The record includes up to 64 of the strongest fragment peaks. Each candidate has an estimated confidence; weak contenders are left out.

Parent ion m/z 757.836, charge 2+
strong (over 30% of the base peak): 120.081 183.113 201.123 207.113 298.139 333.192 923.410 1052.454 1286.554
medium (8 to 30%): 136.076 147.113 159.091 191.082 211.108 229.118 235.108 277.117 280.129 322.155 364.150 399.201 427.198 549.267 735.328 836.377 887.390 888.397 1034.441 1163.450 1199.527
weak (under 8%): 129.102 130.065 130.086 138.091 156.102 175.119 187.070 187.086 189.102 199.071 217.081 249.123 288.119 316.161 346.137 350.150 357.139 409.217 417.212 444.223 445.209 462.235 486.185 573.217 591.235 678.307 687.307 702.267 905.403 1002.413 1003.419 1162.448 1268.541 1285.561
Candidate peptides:
1. EVSFQ[+0.9840]STGESEWK [99%]
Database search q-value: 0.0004; From protein: Complement component 1 Q subcomponent-binding protein, mitochondrial (C1QBP, Q07021); Position in protein: 208-220
Fragment assignments: immonium F = 120.08, y1-18 = 129.10, y1-17 = 130.09, y1 = 147.11, immonium W = 159.09, int. GE = 187.07, int. Q[+0.9840]S-18 = 199.07, a2 = 201.12, int. SF-28 = 207.11, b2-18 = 211.11, int. Q[+0.9840]S = 217.08, b2 = 229.12, int. SF = 235.11, int. FQ[+0.9840]-28 = 249.12, int. FQ[+0.9840] = 277.12, int. TGE = 288.12, b3-18 = 298.14, y2 = 333.19, int. SFQ[+0.9840]-18 = 346.14, int. SFQ[+0.9840] = 364.15, y3-18 = 444.22, b4-18 = 445.21, y3 = 462.24, y4 = 549.27, y5 = 678.31, y6 = 735.33, y7 = 836.38, y8-18 = 905.40, y8 = 923.41, y9-18 = 1034.44, y9 = 1052.45, y10 = 1199.53, y11-18 = 1268.54, y11 = 1286.55

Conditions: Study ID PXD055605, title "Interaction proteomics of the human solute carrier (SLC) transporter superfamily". Sampled organism(s): Homo sapiens. The sample: strain: HEK 293 Jump In T-REx; material: cells; genotype: overexpression of strep-HA-tagged SLC15A3; treatment: doxycycline induction; dose: 1 µg/mL doxycycline; time: 24 h induction; medium: high-glucose DMEM with 10% FBS; extract: StrepTactin affinity purification. Protease for the digest: trypsin. How were the spectra acquired? On Q Exactive, using HCD.